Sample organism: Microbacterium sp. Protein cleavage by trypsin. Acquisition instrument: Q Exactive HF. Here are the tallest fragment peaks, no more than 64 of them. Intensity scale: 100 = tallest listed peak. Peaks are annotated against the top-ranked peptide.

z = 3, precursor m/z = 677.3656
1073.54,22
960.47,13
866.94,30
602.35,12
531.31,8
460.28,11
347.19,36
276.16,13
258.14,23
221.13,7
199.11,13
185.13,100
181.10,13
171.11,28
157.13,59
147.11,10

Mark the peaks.
147.11 [y1], 276.16 [y2], 347.19 [y3], 460.28 [y4], 531.31 [y5], 602.35 [y6], 960.47 [y9], 866.94 [y16^2], 185.13 [b2], 258.14 [y2-H2O], 157.13 [a2], 171.11 [internal-PT-CO], 181.10 [internal-PT-H2O], 199.11 [internal-PT]

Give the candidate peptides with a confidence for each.
ALIPTFGEKLNEDAALAEK - 99%